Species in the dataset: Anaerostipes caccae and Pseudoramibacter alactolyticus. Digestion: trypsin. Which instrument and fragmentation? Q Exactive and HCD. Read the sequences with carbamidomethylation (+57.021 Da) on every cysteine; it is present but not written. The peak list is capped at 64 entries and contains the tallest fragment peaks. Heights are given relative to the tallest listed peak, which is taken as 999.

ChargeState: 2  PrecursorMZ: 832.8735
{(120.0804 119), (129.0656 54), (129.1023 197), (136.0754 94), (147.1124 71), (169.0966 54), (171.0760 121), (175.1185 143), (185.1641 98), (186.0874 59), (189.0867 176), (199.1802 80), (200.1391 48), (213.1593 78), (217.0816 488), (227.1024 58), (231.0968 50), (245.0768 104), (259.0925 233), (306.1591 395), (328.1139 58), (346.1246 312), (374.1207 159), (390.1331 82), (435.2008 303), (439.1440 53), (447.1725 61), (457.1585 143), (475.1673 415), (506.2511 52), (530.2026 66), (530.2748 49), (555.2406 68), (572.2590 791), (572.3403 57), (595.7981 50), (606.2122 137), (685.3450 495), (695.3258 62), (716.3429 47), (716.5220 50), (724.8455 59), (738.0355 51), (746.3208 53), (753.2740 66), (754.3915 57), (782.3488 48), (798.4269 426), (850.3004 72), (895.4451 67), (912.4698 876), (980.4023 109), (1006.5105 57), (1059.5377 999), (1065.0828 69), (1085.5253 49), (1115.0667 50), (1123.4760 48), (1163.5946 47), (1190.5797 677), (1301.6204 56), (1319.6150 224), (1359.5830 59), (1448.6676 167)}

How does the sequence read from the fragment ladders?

Neutral precursor mass: 1663.732 Da, from m/z 832.8735 at charge 2+.

y series, C-terminal end first, starting from the mass of water plus a proton (19.018):
y1 175.1185: +156.1007 = R
y2 306.1591: +131.0406 = M
y3 435.2008: +129.0417 = E
y4 572.2590: +137.0582 = H
y5 685.3450: +113.0860 = L/I
y6 798.4269: +113.0819 = L/I
y7 912.4698: +114.0429 = N
y8 1059.5377: +147.0679 = F
y9 1190.5797: +131.0420 = M
y10 1319.6150: +129.0353 = E
y11 1448.6676: +129.0526 = E
Between the last y ion and the whole peptide (MH+): 216.07 = perhaps D + T, or E + S (order unknown)

b-ion ladder, read starting at the N-terminus, from a single proton (1.007):
b2 217.0816: +216.0743 = perhaps D + T, or E + S (order unknown)
b3 346.1246: +129.0430 = E
b4 475.1673: +129.0427 = E
b5 606.2122: +131.0449 = M
b6 753.2740: +147.0618 = F
b8 980.4023: +227.1283 = perhaps A + R, or L/I + N, or Q + V (order unknown)
b(n) 1359.5830: +379.1807 = a gap (residues unknown)
What remains between the final b ion and the whole peptide (MH+, less water)? 287.15 = perhaps M + R, or T + W (order unknown)

These steps get as far as [216.0743 Da]EEMFNLLHEMR, leaving the gaps open. Leu and Ile weigh the same, so both are written L.

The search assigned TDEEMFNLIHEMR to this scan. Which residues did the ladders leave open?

216.0743 = TD (calculated 216.075)
Its calculated mass is 1663.733 Da, and the precursor gives 1663.732.

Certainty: confident
Marked peaks: {"y(8)": 1059.5377, "y(7)": 912.4698, "y(4)": 572.2590, "y(9)": 1190.5797, "y(5)": 685.3450, "b(2)": 217.0816, "y(6)": 798.4269, "b(4)": 475.1673, "y(2)": 306.1591, "b(3)": 346.1246, "y(3)": 435.2008, "int. EE": 259.0925, "y(10)": 1319.6150, "a(2)": 189.0867, "y(11)": 1448.6676, "int. DEE": 374.1207, "y(1)": 175.1185, "b(4)-H2O": 457.1585, "b(5)": 606.2122, "immonium F": 120.0804, "b(8)": 980.4023, "int. DE": 245.0768, "int. EEM": 390.1331, "b(7)-NH3": 850.3004, "y(7)-NH3": 895.4451, "b(6)": 753.2740, "a(4)": 447.1725, "b(11)": 1359.5830, "b(3)-H2O": 328.1139, "y(10)-H2O": 1301.6204, "y(9)^2+": 595.7981, "int. EE-CO": 231.0968, "y(8)^2+": 530.2748, "y(12)^2+": 782.3488}